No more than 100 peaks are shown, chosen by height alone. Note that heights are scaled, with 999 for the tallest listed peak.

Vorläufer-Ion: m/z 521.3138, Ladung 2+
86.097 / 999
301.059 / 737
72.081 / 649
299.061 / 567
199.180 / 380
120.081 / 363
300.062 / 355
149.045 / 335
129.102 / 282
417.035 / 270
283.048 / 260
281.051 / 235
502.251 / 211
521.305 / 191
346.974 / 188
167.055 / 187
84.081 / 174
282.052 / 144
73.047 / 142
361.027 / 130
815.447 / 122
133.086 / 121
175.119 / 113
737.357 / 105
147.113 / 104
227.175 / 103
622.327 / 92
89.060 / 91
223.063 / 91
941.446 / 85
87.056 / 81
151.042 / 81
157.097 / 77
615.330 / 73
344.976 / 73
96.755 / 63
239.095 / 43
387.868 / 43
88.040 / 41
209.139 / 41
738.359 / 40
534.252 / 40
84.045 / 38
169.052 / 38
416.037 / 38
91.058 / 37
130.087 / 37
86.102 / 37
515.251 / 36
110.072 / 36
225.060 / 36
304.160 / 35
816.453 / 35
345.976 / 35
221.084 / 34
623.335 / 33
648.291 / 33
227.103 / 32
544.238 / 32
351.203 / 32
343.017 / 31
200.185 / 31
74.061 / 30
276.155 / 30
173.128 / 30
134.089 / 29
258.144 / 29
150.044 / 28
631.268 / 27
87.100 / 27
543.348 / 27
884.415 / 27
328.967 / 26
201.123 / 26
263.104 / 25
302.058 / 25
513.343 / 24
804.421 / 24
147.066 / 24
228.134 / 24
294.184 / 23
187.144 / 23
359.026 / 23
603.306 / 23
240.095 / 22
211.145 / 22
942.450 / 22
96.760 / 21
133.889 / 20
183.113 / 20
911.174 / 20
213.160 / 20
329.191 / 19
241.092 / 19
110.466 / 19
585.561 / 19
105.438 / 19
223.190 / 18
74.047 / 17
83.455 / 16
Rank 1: LITVLPEEK, probability 98%
Mods: none
Chemical formula: C48H84N10O15
Calculated monoisotopic mass: 1040.6118 Da
Share of listed intensity explained: 33%
Bonds covered: 5 of 8
Source protein: Glutathione reductase (TRIADDRAFT_52087, B3RLQ8)
Assigned peaks: 86.097 is imm(L/I); 72.081 is imm(V); 199.180 is a2; 129.102 is y1-H2O; 502.251 is y4; 84.081 is imm(K-NH3); 815.447 is y7; 147.113 is y1; 227.175 is b2; 615.330 is y5; 84.045 is imm(E-H2O); 130.087 is y1-NH3; 816.453 is y7 iso1; 200.185 is a2 iso1; 74.061 is imm(T); 276.155 is y2; 258.144 is y2-H2O; 87.100 is imm(L/I) iso1

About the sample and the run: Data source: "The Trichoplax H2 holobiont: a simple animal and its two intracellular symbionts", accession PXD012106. This sample is of Trichoplax sp. H2 origin. Sample conditions: material: whole animals. Enzyme: trypsin. Spectra from Q Exactive, fragmentation method HCD.